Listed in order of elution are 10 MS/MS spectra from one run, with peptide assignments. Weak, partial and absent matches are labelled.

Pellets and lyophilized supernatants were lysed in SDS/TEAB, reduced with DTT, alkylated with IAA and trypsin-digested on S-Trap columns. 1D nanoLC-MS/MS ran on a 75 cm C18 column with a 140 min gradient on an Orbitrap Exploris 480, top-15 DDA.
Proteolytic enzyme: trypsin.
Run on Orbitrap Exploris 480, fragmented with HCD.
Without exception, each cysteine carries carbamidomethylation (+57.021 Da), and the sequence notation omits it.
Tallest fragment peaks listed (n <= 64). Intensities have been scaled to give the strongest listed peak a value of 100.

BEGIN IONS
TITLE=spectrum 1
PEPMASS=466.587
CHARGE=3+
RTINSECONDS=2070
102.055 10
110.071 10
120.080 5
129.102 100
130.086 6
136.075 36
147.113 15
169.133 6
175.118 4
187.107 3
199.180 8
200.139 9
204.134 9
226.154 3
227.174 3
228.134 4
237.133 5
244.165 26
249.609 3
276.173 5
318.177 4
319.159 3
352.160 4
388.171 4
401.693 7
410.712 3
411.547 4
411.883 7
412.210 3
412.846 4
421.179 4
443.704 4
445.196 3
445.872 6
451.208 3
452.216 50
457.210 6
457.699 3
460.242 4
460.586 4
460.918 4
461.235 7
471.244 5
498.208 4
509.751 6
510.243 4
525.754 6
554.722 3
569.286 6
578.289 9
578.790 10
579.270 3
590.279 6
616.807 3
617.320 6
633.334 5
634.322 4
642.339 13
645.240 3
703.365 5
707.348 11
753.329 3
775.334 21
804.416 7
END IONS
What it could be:
* LKDVHTGNTLNGK isolated at M+1: good, 90%
Matched peaks: 147.11 is y1, 204.13 is y2, 318.18 is y3, 703.37 is y7, 804.42 is y8, 471.24 is y9^2+, 578.29 is y11^2+, 642.34 is y12^2+, 129.10 is y1-H2O, 130.09 is y1-NH3, 187.11 is y2-NH3, 569.29 is y11-H2O^2+, 633.33 is y12-H2O^2+, 617.32 is b12-NH3^2+, 460.59 is parent-NH3^3+, 110.07 is imm(H), 460.92 is parent-NH3^3+ isotope, 578.79 is y11^2+ isotope

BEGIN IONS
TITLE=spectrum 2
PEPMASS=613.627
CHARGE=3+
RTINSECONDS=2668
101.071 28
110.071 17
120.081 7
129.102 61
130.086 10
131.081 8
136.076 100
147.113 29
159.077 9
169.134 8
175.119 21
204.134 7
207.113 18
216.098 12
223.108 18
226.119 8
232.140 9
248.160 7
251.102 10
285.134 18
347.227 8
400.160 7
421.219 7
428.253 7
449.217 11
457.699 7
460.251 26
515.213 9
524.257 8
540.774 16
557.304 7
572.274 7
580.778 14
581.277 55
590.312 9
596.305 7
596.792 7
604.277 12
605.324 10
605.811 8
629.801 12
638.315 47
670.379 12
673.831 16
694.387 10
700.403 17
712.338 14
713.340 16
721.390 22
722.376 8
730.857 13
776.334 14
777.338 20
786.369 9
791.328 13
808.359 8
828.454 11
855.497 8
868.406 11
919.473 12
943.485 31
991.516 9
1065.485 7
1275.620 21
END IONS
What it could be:
* ASMKEEDQPQM[Oxidation]TVSLK isolated at M+1: fair, 80%
Matched peaks: 147.11 is y1, 347.23 is y3, 694.39 is y6, 460.25 is y8^2+, 159.08 is b2, 791.33 is b7, 129.10 is y1-H2O, 130.09 is y1-NH3, 855.50 is y8-CH4SO, 428.25 is y8-CH4SO^2+, 131.08 is a2, 101.07 is imm(Q)

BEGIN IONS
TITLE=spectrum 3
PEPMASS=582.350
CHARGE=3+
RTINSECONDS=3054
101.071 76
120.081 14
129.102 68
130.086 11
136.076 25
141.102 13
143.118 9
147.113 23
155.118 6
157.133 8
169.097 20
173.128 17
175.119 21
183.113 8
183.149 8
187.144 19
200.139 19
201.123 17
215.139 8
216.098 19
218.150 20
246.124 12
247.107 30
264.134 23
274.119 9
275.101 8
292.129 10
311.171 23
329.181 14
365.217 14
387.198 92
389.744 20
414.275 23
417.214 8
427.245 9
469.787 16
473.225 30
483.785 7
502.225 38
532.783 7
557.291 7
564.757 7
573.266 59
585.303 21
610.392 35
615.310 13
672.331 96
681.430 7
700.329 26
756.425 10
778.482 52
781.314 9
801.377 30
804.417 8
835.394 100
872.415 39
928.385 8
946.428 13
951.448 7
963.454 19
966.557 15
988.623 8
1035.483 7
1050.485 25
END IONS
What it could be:
* AKVEEKAPIPAPVPVAK isolated at M+1: good, 95%
Matched peaks: 147.11 is y1, 218.15 is y2, 414.28 is y4, 610.39 is y6, 681.43 is y7, 778.48 is y8, 389.74 is y8^2+, 988.62 is y10, 200.14 is b2, 557.29 is b5, 756.43 is b7, 427.25 is b8^2+, 966.56 is b9, 483.79 is b9^2+, 129.10 is y1-H2O, 130.09 is y1-NH3, 201.12 is y2-NH3, 183.11 is b2-NH3, 141.10 is b3-H2O^2+, 311.17 is int EKA-H2O, 329.18 is int EKA, 365.22 is int PAPV

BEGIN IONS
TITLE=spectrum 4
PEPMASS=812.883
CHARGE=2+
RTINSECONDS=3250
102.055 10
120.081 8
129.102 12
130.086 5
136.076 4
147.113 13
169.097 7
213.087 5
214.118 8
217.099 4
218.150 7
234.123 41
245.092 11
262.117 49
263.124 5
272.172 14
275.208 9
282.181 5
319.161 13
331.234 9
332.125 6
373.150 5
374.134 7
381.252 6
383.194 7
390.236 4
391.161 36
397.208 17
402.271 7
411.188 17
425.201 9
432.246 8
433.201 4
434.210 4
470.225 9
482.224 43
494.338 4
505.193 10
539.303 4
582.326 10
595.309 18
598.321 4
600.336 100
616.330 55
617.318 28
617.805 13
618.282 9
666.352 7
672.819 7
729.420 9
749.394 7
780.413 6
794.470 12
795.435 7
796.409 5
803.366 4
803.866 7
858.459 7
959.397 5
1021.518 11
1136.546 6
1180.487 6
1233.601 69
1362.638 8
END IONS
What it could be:
* NFEPDYEIPEDKK isolated at M+1: firm, 99%
Matched peaks: 147.11 is y1, 275.21 is y2, 390.24 is y3, 616.33 is y5, 729.42 is y6, 858.46 is y7, 1021.52 is y8, 1136.55 is y9, 1233.60 is y10, 1362.64 is y11, 262.12 is b2, 391.16 is b3, 129.10 is y1-H2O, 130.09 is y1-NH3, 598.32 is y5-H2O, 672.82 is y11-H2O^2+, 245.09 is b2-NH3, 373.15 is b3-H2O, 374.13 is b3-NH3, 234.12 is a2, 803.37 is parent-H2O^2+, 803.87 is parent-NH3^2+, 213.09 is int PD, 470.23 is int PEDK, 505.19 is int EPDY, 102.06 is imm(E), 120.08 is imm(F), 136.08 is imm(Y)

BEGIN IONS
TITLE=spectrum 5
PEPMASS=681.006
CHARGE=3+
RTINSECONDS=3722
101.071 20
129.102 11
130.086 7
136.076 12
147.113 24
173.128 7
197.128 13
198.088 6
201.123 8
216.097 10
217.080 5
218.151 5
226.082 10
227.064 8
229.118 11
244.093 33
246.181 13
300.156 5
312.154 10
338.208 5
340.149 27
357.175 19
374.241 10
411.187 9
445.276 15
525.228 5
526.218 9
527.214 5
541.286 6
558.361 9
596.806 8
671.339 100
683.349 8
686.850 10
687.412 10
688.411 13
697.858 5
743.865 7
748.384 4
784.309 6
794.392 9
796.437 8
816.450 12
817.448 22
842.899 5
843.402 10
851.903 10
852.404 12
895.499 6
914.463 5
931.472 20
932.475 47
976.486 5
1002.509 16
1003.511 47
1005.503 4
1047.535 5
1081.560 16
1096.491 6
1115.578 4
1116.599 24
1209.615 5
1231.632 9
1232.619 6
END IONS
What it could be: none found

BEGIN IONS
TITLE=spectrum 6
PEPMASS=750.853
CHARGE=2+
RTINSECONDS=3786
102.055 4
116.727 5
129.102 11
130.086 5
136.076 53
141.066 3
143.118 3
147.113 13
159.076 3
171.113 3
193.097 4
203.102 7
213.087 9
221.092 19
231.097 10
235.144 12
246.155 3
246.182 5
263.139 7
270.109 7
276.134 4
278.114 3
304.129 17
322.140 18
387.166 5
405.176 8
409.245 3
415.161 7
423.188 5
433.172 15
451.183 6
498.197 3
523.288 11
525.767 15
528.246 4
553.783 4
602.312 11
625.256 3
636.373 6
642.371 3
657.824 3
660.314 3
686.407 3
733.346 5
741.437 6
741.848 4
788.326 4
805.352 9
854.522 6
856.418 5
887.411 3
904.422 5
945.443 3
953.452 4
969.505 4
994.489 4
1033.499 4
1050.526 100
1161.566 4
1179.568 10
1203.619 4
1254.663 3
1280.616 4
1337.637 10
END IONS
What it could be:
* YGTEPD[Dehydrated]GYINYVK: good, 85%
Matched peaks: 147.11 is y1, 246.18 is y2, 409.25 is y3, 523.29 is y4, 636.37 is y5, 1050.53 is y9, 525.77 is y9^2+, 1179.57 is y10, 1280.62 is y11, 1337.64 is y12, 221.09 is b2, 322.14 is b3, 451.18 is b4, 129.10 is y1-H2O, 130.09 is y1-NH3, 1033.50 is y9-NH3, 1161.57 is y10-H2O, 660.31 is y12-H2O^2+, 304.13 is b3-H2O, 433.17 is b4-H2O, 193.10 is a2, 423.19 is a4, 741.85 is parent-H2O^2+, 141.07 is int GT-H2O, 159.08 is int GT, 203.10 is int TE-CO, 213.09 is int TE-H2O, 231.10 is int TE, 235.14 is int YV-CO, 263.14 is int YV, 278.11 is int NY, 415.16 is int PD[Dehydrated]GY, 528.25 is int PD[Dehydrated]GYI, 102.06 is imm(E), 136.08 is imm(Y)

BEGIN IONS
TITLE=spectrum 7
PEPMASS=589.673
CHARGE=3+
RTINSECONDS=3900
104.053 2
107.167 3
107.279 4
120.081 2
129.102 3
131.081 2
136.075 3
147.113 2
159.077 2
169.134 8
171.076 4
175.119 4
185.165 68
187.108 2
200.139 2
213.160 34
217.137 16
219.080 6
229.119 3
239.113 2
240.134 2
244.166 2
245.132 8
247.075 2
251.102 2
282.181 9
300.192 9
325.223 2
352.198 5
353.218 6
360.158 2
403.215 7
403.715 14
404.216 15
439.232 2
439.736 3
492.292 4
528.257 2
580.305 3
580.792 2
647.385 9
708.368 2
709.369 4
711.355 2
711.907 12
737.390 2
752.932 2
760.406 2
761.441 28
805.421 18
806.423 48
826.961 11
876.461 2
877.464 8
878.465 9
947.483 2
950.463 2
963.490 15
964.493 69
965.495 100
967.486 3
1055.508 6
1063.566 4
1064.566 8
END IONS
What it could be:
* IMVELPGIKEPERVR isolated at M+1: fair, 75%
Matched peaks: 175.12 is y1, 647.39 is y11^2+, 711.91 is y12^2+, 761.44 is y13^2+, 826.96 is y14^2+, 245.13 is b2, 752.93 is y13-NH3^2+, 217.14 is a2, 104.05 is imm(M)

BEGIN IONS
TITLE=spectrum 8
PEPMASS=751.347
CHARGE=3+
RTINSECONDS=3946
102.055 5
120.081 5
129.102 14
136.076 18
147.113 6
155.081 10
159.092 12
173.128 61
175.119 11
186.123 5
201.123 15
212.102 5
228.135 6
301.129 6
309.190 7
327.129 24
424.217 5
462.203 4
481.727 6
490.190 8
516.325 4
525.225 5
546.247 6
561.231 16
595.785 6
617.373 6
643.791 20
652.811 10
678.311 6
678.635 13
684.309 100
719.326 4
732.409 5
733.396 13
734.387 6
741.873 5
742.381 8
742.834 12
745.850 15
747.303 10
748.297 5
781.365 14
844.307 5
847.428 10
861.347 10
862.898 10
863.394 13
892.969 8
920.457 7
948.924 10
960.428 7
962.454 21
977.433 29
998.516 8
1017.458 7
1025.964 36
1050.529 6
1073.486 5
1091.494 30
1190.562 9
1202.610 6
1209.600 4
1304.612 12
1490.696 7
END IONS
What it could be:
* SLPGGDYAWNVEDDDTKNVR isolated at M+1: firm, 99%
Matched peaks: 175.12 is y1, 516.33 is y4, 617.37 is y5, 309.19 is y5^2+, 732.41 is y6, 847.43 is y7, 424.22 is y7^2+, 962.45 is y8, 481.73 is y8^2+, 1091.49 is y9, 546.25 is y9^2+, 1190.56 is y10, 595.79 is y10^2+, 1304.61 is y11, 652.81 is y11^2+, 1490.70 is y12, 745.85 is y12^2+, 781.37 is y13^2+, 862.90 is y14^2+, 948.92 is y16^2+, 977.43 is y17^2+, 1025.96 is y18^2+, 684.31 is y18^3+, 201.12 is b2, 1073.49 is y9-H2O, 1017.46 is y18-NH3^2+, 173.13 is a2, 155.08 is int PG, 212.10 is int PGG, 301.13 is int WN, 327.13 is int PGGD, 490.19 is int PGGDY, 561.23 is int PGGDYA, 102.06 is imm(E), 136.08 is imm(Y), 159.09 is imm(W), 863.39 is y14^2+ isotope

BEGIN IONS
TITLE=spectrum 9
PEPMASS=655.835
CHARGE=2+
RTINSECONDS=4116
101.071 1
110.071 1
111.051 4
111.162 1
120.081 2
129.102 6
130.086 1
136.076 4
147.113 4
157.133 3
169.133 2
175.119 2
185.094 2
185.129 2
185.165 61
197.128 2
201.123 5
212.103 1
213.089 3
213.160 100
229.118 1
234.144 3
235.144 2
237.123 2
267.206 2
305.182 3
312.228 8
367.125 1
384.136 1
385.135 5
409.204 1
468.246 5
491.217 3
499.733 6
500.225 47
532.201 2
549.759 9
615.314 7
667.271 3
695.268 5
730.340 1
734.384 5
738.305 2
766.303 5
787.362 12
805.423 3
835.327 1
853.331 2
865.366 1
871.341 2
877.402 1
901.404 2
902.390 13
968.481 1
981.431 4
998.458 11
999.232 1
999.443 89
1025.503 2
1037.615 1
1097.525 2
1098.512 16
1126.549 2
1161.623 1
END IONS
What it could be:
* VIVPN[Deamidated]GDFYASK: firm, 99%
Matched peaks: 147.11 is y1, 234.14 is y2, 305.18 is y3, 468.25 is y4, 615.31 is y5, 730.34 is y6, 787.36 is y7, 902.39 is y8, 999.44 is y9, 500.23 is y9^2+, 1098.51 is y10, 549.76 is y10^2+, 213.16 is b2, 312.23 is b3, 129.10 is y1-H2O, 130.09 is y1-NH3, 981.43 is y9-H2O, 491.22 is y9-H2O^2+, 185.17 is a2, 169.13 is int VP-CO, 185.09 is int PN[Deamidated]-CO, 197.13 is int VP, 213.09 is int PN[Deamidated], 385.14 is int PN[Deamidated]GD, 532.20 is int PN[Deamidated]GDF, 695.27 is int PN[Deamidated]GDFY, 120.08 is imm(F), 136.08 is imm(Y)

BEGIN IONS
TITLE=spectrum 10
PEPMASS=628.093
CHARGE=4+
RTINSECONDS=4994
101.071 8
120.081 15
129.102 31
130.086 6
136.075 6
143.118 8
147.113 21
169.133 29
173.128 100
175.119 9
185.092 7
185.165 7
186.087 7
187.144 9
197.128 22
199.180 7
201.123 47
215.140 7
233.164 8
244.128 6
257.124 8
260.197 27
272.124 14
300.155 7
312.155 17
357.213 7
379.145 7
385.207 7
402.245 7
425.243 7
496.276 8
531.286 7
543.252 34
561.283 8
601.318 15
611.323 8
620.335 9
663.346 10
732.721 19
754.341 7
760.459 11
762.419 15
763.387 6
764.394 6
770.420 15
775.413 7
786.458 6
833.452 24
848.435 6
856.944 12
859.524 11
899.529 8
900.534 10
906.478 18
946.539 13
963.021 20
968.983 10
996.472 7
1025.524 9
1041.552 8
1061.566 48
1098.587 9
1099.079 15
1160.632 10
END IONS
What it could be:
* SLLN[Deamidated]GVLVQDRDLNIEKPEDLK: fair, 80%
Matched peaks: 147.11 is y1, 260.20 is y2, 601.32 is y5, 856.94 is y14^2+, 906.48 is y15^2+, 963.02 is y16^2+, 1098.59 is y19^2+, 732.72 is y19^3+, 770.42 is y20^3+, 201.12 is b2, 129.10 is y1-H2O, 130.09 is y1-NH3, 357.21 is y3-H2O, 848.44 is y14-NH3^2+, 173.13 is a2, 272.12 is int N[Deamidated]GV, 385.21 is int LN[Deamidated]GV, 101.07 is imm(Q)